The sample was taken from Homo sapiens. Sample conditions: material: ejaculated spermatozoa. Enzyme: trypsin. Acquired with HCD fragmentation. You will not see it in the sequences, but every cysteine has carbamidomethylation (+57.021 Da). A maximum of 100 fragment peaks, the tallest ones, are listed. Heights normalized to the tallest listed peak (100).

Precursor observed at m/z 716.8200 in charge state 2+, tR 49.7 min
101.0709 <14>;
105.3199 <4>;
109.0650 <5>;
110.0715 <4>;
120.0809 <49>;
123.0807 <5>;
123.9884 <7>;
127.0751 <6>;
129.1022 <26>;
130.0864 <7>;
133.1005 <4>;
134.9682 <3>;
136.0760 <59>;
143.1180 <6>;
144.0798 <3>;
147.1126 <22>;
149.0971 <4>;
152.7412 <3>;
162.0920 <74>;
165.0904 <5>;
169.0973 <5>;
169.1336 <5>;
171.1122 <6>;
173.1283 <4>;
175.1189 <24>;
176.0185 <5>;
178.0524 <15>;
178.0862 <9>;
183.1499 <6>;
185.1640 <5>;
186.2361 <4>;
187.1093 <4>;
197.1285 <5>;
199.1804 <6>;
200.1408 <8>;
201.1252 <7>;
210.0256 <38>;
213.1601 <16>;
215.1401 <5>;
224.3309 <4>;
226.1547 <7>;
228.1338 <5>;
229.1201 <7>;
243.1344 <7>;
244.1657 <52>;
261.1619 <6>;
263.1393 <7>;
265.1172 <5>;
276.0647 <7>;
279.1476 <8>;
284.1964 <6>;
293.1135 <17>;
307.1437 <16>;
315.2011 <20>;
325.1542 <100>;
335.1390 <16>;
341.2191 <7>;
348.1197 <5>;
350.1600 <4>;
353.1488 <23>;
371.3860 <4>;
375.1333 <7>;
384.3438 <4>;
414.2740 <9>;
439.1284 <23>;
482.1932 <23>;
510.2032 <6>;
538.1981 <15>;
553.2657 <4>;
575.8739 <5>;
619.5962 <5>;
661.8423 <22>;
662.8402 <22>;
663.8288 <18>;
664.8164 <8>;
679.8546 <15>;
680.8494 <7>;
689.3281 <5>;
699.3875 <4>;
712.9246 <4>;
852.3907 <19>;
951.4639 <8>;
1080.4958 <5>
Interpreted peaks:
120.08 imm F
129.10 y1-H2O
130.09 y1-NH3
136.08 imm Y
143.12 internal VA-CO
147.11 y1
162.09 a1
169.10 internal AP
171.11 internal VA
201.13 internal EV-CO
226.15 y2-H2O
229.12 internal EV
244.17 y2
263.14 internal VY
265.12 internal YE-CO
276.06 internal CD
293.11 internal YE
315.20 y3
325.15 a2
335.14 b2-H2O
353.15 b2
375.13 internal CDV
414.27 y4
439.13 internal YCD
482.19 b3
538.20 internal VYCD
689.33 y6
852.39 y7
951.46 y8
1080.50 y9
Peptide: [Acetyl]-FYEVYCDVAPK - 0.90
Formula: C67H93N13O20S
Monoisotopic mass: 1431.6381 Da
Precursor mass error: -8.8 ppm
Matched intensity: 60%
Protein match: Dynein axonemal heavy chain 17 (DNAH17, Q9UFH2)
Position in protein: 3251-3261
Order not shown by the fragments: F1-Y2, C6-D7